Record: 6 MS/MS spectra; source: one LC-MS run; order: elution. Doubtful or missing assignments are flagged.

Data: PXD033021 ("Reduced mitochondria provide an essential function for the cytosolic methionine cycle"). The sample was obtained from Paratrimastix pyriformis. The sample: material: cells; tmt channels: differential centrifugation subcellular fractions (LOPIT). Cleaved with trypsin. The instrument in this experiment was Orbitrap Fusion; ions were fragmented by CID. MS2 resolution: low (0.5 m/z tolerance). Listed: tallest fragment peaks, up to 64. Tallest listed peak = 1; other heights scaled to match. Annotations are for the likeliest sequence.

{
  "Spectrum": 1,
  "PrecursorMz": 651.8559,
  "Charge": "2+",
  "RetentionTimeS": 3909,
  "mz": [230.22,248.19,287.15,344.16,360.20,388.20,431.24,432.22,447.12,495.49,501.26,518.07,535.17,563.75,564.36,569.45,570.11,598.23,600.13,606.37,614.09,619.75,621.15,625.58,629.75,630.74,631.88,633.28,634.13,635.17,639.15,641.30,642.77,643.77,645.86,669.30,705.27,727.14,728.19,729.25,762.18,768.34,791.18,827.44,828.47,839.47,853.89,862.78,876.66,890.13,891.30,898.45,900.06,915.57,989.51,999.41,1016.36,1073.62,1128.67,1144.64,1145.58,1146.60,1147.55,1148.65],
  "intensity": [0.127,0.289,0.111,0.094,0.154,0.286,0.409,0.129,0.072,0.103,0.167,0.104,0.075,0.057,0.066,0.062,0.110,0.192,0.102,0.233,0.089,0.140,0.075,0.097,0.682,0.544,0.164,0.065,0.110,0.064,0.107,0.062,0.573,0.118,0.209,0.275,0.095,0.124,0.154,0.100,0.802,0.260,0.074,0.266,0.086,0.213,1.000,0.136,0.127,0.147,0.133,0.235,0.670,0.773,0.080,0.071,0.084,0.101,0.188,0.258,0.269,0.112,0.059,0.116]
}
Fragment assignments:
m/z 535.17: y4
m/z 634.13: y5 +V
m/z 705.27: y6 +A
m/z 915.57: y8 +PL
m/z 1016.36: y9 +T
m/z 287.15: b1 +(tmt)-G
m/z 388.20: b2 +T
m/z 598.23: b4 +PL
m/z 669.30: b5 +A
m/z 768.34: b6 +V
m/z 839.47: b7 +A
m/z 1128.67: b9 +C(cam)E
m/z 447.12: y3-17
m/z 518.07: y4-17
m/z 898.45: y8-17
m/z 360.20: a2
m/z 641.30: a5
m/z 642.77: precursor-18^2
Possible peptides:
- (tmt)-GTPLAVAC(cam)ER [0.99]
Modified residues: a TMT 6/10/11-plex tag on the N-terminus and carbamidomethylation on C8
Error: +0.6 ppm
From protein: UBA domain-containing protein (PAPYR_2209, A0ABQ8USX9)
Position in protein: 829-838

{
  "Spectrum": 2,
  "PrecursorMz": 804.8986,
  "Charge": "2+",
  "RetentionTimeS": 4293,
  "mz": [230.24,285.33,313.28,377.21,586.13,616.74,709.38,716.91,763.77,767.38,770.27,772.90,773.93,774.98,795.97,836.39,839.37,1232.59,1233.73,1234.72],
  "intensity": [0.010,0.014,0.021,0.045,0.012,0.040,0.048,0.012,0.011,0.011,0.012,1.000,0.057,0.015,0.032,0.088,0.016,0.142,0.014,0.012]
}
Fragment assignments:
m/z 836.39: y7
m/z 1232.59: y11
m/z 616.74: y11^2
m/z 377.21: b1 +(tmt)-M(ox)
m/z 795.97: precursor-18^2
m/z 1233.73: y11 M+1
Possible peptides:
- (tmt)-M(ox)PPSDFQGEISR [0.90]
Modified residues: a TMT 6/10/11-plex tag on the N-terminus and oxidation on M1
Error: +0.6 ppm
From protein: Long chain acyl-CoA synthetase 7 (PAPYR_3530, A0ABQ8UMS4)
Position in protein: 627-638

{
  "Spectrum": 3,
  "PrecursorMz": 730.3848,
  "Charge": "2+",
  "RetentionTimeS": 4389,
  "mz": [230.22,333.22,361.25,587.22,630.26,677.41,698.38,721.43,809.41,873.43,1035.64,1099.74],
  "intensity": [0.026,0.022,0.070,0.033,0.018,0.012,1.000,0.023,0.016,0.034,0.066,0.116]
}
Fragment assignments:
m/z 873.43: y8
m/z 1099.74: y10 +PE
m/z 361.25: b1 +(tmt)-M
m/z 587.22: b3 +PE
m/z 333.22: a1
m/z 721.43: precursor-18^2
Possible peptides:
- (tmt)-MPEPNAM(ox)VAVR [0.60]

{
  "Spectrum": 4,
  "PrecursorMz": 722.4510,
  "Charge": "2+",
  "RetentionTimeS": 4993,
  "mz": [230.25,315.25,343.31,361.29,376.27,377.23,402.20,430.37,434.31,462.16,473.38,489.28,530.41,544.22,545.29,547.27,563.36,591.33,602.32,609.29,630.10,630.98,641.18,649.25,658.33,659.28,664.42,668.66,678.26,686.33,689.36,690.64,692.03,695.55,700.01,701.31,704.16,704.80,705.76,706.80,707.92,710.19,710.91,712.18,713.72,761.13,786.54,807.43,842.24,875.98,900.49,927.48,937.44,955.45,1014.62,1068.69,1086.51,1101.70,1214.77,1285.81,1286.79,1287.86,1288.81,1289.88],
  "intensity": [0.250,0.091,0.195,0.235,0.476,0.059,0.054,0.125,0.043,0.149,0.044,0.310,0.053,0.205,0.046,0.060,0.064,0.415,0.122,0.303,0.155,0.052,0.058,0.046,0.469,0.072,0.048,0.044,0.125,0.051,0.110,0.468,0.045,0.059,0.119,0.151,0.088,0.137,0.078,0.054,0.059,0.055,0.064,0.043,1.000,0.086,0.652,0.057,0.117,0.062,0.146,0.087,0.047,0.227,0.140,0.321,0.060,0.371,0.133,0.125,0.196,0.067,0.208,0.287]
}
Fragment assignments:
m/z 376.27: y1 +K(tmt)
m/z 489.28: y2 +I
m/z 602.32: y3 +I
m/z 689.36: y4 +S
m/z 786.54: y5 +P
m/z 900.49: y6 +N
m/z 1014.62: y7 +N
m/z 1101.70: y8 +S
m/z 343.31: b1 +(tmt)-L
m/z 430.37: b2 +S
m/z 544.22: b3 +N
m/z 658.33: b4 +N
m/z 842.24: b6 +PS
m/z 955.45: b7 +I
m/z 1068.69: b8 +I
m/z 937.44: b7-18
m/z 315.25: a1
m/z 402.20: a2
m/z 927.48: a7
m/z 713.72: precursor-18^2
m/z 377.23: y1 M+1
m/z 545.29: b3 M+1
m/z 659.28: b4 M+1
Possible peptides:
- (tmt)-LSNNPSIIK(tmt) [0.99]
Modified residues: a TMT 6/10/11-plex tag on the N-terminus and a TMT 6/10/11-plex tag on K9
Error: +0.8 ppm
From protein: MAPK/MAK/MRK overlapping kinase (PAPYR_1548, A0ABQ8UVT8)
Position in protein: 57-65

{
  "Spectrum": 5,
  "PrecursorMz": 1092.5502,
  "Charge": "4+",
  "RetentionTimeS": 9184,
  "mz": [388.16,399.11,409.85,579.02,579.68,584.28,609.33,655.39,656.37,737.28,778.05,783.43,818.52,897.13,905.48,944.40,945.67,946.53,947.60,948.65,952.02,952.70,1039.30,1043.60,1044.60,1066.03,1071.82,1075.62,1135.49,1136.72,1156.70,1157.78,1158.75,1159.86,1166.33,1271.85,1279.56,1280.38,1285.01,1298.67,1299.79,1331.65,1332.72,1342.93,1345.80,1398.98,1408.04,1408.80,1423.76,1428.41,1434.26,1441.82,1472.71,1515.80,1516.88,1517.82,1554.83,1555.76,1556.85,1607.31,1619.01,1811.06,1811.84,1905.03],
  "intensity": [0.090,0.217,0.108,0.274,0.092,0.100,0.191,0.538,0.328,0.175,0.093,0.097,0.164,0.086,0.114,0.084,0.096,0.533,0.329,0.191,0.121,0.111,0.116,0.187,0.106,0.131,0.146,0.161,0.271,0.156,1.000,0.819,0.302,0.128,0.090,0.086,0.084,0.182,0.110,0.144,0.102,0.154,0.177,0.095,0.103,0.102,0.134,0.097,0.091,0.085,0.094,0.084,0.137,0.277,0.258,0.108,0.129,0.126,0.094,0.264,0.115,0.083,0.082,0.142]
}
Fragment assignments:
m/z 783.43: y7
m/z 1331.65: y12
m/z 1515.80: y14 +PS
m/z 388.16: b2 +(tmt)-SA
m/z 584.28: b4 +PV
m/z 818.52: b6 +AY
m/z 409.85: b6^2
m/z 946.53: b7 +Q
m/z 1043.60: b8 +P
m/z 1156.70: b9 +I
m/z 579.02: b9^2
m/z 1554.83: b13
m/z 778.05: b13^2
m/z 655.39: y6 or b5
m/z 947.60: b7 M+1
m/z 1044.60: b8 M+1
m/z 1157.78: b9 M+1
m/z 1516.88: y14 M+1
m/z 1555.76: b13 M+1
Possible peptides:
- (tmt)-SAPVAYQPIPTAEPSAPPMGVPAEYTPSPSSYNQPQVQAL [0.90]
Modified residues: a TMT 6/10/11-plex tag on the N-terminus
Error: +1.1 ppm
From protein: Solute carrier family 35 member F6 (PAPYR_10365, A0ABQ8U679)
Position in protein: 377-416

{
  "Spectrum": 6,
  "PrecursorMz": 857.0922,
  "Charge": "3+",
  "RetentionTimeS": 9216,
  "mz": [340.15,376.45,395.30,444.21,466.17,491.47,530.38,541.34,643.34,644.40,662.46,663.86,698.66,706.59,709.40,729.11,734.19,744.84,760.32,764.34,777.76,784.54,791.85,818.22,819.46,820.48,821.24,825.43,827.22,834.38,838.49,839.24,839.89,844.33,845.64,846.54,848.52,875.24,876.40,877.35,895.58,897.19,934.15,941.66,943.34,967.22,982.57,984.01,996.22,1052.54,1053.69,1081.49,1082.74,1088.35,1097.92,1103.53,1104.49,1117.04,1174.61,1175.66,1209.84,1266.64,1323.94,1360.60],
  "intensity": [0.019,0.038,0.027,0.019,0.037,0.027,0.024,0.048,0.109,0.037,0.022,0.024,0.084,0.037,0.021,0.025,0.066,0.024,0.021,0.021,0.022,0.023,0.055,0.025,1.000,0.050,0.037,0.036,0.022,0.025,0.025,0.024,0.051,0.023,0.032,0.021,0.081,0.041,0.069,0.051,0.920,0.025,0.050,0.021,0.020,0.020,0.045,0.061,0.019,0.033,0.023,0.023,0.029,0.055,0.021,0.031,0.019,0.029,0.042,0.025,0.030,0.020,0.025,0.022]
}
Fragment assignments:
m/z 395.30: y3 +GYR
m/z 466.17: y4 +A
m/z 760.32: y6 +YM
m/z 875.24: y7 +D
m/z 1103.53: y9 +DI
m/z 1174.61: y10 +A
m/z 1360.60: y11 +W
m/z 744.84: y12^2 +Q
m/z 530.38: b3 +(tmt)-AND
m/z 643.34: b4 +I
m/z 982.57: b7 +PLE
m/z 1081.49: b8 +V
m/z 1209.84: b9 +Q
m/z 698.66: b10^2 +W
m/z 1052.54: b16^2
m/z 644.40: b4 M+1
m/z 1104.49: y9 M+1
m/z 1175.66: y10 M+1
Possible peptides:
- (tmt)-ANDIPLEVQWADIDYMAGYR [0.90]
Modified residues: a TMT 6/10/11-plex tag on the N-terminus
Error: +1.0 ppm
From protein: Maltase (PAPYR_6319, A0ABQ8UFK0)
Position in protein: 319-338